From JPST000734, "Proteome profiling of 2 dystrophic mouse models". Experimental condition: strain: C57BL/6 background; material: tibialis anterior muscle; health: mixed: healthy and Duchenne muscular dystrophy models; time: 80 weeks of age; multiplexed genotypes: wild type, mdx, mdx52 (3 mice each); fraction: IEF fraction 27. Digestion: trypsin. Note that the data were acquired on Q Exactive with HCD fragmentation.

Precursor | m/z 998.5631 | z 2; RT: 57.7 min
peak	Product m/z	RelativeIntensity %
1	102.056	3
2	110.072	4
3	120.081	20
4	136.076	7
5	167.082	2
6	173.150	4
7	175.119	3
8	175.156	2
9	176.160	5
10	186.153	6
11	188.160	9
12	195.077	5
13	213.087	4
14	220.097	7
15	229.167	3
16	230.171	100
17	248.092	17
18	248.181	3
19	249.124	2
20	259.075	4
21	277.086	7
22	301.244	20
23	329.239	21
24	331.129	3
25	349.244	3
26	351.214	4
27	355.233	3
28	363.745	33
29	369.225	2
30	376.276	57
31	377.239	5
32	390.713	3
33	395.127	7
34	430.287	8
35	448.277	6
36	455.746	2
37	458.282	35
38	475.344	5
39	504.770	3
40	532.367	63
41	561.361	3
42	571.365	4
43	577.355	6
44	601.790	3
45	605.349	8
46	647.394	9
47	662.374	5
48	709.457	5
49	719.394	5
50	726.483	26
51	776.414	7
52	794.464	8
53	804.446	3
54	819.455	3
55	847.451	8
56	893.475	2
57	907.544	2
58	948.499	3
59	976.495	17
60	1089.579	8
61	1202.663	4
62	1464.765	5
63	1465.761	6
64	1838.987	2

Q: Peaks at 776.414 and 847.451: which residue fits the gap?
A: The two peaks differ by 71.037; this matches alanine (A), residue mass 71.037.

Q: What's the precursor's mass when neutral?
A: That works out to 1995.112 Da: (m/z − 1.00728) × 2.

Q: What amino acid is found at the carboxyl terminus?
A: Lysine, symbol K.

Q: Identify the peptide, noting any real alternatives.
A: (tmt)-VEFGGGAELLFDGVK(tmt)
Confidence: 99%

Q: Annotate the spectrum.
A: 376.276 = y1; 475.344 = y2; 532.367 = y3; 647.394 = y4; 794.464 = y5; 907.544 = y6; 329.239 = b1; 458.282 = b2; 605.349 = b3; 662.374 = b4; 719.394 = b5; 776.414 = b6; 847.451 = b7; 976.495 = b8; 1089.579 = b9; 1202.663 = b10; 1464.765 = b12; 301.244 = a1; 430.287 = a2; 577.355 = a3; 819.455 = a7; 948.499 = a8; 102.056 = imm. E; 120.081 = imm. F; 230.171 = tag ion; 1465.761 = b12 13C